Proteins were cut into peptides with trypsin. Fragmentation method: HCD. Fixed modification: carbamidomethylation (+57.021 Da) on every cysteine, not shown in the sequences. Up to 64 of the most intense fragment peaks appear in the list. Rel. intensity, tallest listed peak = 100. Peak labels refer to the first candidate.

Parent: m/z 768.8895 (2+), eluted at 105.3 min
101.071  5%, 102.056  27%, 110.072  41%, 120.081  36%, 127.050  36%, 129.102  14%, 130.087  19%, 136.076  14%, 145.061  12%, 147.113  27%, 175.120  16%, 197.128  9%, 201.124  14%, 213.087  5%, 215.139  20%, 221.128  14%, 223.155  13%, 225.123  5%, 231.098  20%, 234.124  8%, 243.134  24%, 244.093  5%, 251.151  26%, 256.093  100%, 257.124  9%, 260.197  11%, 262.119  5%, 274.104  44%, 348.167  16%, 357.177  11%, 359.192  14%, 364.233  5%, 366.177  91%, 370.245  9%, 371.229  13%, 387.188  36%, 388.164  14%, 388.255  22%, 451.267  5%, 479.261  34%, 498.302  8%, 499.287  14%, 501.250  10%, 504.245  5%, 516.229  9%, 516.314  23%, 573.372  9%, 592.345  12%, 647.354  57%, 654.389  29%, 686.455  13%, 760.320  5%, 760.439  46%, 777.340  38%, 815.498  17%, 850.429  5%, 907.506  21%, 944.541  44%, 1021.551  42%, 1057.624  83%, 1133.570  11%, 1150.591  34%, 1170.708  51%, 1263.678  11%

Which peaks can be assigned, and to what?
y1+ +K 147.113, y2+ +I 260.197, y3+ +Q 388.255, y4+ +Q 516.314, y5+ +M 647.354, y6+ +I 760.439, y7+ +F 907.506, y8+ +N 1021.551, y9+ +E 1150.591, y10+ +L 1263.678, b1+ +(+43.01)-T 145.061, b2+ +E 274.104, b3+ +L 387.188, b4+ +E 516.229, b6+ +NF 777.340, y1-H2O+ 129.102, y1-NH3+ 130.087, y3-H2O+ 370.245, y3-NH3+ 371.229, y4-H2O+ 498.302, y4-NH3+ 499.287, y9-NH3+ 1133.570, b2-H2O+ 256.093, b6-NH3+ 760.320, a3+ 359.192, int. EL-CO 215.139, int. EL-H2O 225.123, int. NF-CO 234.124, int. EL 243.134, int. EN 244.093, int. QQ 257.124, int. NF 262.119, int. LEN 357.177, int. MQQ 388.164, int. IMQQ 501.250, int. LENF 504.245, immonium Q 101.071, immonium E 102.056, immonium F 120.081

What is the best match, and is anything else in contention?
(+43.01)-TELENFIMQQIK (0.99)

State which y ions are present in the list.
y1, y2, y3, y4, y5, y6, y7, y8, y9 and y10.

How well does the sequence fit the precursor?
theoretical_mz=768.8900; error=-0.6 ppm.

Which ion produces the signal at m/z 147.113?
At m/z 147.113 the ion is y1+, which denotes the last residue (K), charge 1+.

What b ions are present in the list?
b1, b2, b3, b4 and b6.